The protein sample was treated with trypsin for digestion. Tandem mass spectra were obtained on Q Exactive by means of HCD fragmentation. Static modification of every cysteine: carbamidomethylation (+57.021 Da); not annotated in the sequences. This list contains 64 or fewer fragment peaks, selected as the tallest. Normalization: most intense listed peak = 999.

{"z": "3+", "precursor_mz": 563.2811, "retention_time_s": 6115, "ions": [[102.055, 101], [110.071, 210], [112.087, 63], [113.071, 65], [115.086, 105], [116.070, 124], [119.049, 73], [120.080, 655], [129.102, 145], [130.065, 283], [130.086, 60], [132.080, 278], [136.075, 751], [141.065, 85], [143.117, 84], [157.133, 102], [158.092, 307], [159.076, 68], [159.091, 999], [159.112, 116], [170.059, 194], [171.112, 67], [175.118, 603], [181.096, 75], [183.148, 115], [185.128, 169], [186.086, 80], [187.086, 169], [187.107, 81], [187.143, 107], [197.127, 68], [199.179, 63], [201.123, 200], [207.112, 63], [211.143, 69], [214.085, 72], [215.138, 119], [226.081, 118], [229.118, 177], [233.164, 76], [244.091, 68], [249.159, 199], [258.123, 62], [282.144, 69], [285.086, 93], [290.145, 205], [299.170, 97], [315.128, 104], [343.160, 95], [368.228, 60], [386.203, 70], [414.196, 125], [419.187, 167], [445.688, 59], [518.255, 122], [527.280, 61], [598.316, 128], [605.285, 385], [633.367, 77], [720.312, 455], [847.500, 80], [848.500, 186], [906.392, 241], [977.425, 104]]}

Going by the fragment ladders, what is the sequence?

Precursor at m/z 563.2811 and 3+, hence neutral mass 1686.821 Da.

y ladder from the C-terminus, baseline water + proton = 19.018:
y1 175.118: +156.100 = R
y2 290.145: +115.027 = D
y3 419.187: +129.042 = E
y4 518.255: +99.068 = V
y5 605.285: +87.030 = S
y6 720.312: +115.027 = D
y7 906.392: +186.080 = W
y8 977.425: +71.033 = A
From: last y ion; to: whole peptide (MH+); difference: 710.40 = a gap, left open

b ladder, read from the N-terminal end, beginning with a proton (1.007):
b2 229.118: +228.111 = a gap that could be D + L/I, or E + V, or M + P
b3 343.160: +114.042 = N
b4 414.196: +71.036 = A
b5 527.280: +113.084 = L/I
b6 598.316: +71.036 = A

Across the two ladders, b 598.316 to the complement of y 977.425: 113.10 = L/I

Putting the steps together: [228.111 Da]NALALAWDSVEDR. This is not a full sequence. I and L are not distinguished.

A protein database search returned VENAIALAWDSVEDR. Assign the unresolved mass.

The gap of 228.111 is VE, calculated 228.111.
Peptide mass: 1686.821 Da (calculated).

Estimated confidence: near certain, 99%
Peak labels: 175.118 y1, 290.145 y2, 419.187 y3, 518.255 y4, 605.285 y5, 720.312 y6, 906.392 y7, 977.425 y8, 229.118 b2, 343.160 b3, 414.196 b4, 527.280 b5, 598.316 b6, 158.092 y1-NH3, 201.123 a2, 386.203 a4, 157.133 internal-AI-CO, 159.112 internal-SV-CO, 185.128 internal-AI, 186.086 internal-NA, 187.107 internal-SV, 226.081 internal-EN-H2O, 244.091 internal-EN, 258.123 internal-AW, 299.170 internal-NAI, 315.128 internal-ENA, 102.055 imm. E, 112.087 imm. R-NH3, 159.091 imm. W